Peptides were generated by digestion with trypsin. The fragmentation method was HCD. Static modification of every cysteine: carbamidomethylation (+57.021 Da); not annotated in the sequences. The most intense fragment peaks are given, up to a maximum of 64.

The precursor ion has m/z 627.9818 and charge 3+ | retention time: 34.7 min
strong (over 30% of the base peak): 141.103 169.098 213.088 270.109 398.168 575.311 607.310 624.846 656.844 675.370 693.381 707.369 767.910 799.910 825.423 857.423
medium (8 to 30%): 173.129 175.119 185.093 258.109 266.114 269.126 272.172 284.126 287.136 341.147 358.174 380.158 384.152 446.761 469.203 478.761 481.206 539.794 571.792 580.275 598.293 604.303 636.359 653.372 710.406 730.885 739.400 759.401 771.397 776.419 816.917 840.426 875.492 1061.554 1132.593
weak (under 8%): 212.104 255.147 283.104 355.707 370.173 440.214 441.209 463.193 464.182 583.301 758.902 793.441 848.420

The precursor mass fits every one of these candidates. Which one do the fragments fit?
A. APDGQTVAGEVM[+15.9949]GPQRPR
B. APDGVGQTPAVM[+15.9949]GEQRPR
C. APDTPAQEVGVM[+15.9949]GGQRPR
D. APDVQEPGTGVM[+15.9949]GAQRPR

Answer: A

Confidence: very high
Peak labels:
mz,ion
141.103,a2
169.098,b2
175.119,y1
255.147,y2-NH3
258.109,internal-AGE
266.114,b3-H2O
269.126,internal-GQT-H2O
270.109,internal-PDG
272.172,y2
284.126,b3
287.136,internal-GQT
341.147,b4
355.707,y6²⁺
398.168,internal-PDGQ
441.209,a5
446.761,y8-CH4SO²⁺
469.203,b5
478.761,y8²⁺
539.794,y10-CH4SO²⁺
571.792,y10²⁺
575.311,y11-CH4SO²⁺
604.303,y17³⁺
607.310,y11²⁺
624.846,y12-CH4SO²⁺
636.359,y5-NH3
656.844,y12²⁺
675.370,y13-CH4SO²⁺
693.381,y6-NH3
707.369,y13²⁺
710.406,y6
739.400,y14-CH4SO²⁺
767.910,y15-CH4SO²⁺
771.397,y14²⁺
793.441,y7-CH4SO
799.910,y15²⁺
825.423,y16-CH4SO²⁺
848.420,y16-H2O²⁺
857.423,y16²⁺